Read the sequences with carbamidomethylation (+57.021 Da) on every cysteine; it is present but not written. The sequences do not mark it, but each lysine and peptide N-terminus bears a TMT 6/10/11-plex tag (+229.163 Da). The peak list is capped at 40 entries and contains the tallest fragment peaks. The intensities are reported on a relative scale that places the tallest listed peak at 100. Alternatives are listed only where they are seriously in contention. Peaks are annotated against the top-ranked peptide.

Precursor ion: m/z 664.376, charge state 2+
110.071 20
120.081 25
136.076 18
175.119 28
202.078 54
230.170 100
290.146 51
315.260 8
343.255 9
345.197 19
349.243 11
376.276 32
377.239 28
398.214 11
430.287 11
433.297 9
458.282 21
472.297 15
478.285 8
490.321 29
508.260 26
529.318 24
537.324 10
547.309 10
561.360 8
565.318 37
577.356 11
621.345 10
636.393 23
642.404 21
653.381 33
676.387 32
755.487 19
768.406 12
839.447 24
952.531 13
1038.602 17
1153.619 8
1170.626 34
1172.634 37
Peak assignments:
175.119 → y1
290.146 → y2
343.255 → b1
472.297 → b2
642.404 → b4
755.487 → b5
1038.602 → b8
315.260 → a1
230.170 → cleaved tag
Shortlist:
1. LELGLPADDR [very strong]
Mods: only the fixed ones
Theoretical neutral mass: 1326.7346 Da
Matched intensity: 29%
Bonds covered: 6 of 9
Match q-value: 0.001
Measured neutral mass: 1326.737 Da
Residues the ladder does not order: L3-G4, P6-D8

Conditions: The biological material was derived from Chryseobacterium sp. P567. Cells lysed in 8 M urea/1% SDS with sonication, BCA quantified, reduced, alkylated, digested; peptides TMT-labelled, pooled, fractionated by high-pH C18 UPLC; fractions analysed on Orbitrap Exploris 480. Sample conditions: strain: WX1; material: cells; time: 24 h; medium: doxycycline degradation medium. Enzymatic digestion was performed using trypsin. Instrument = Orbitrap Exploris 480; fragmentation = HCD.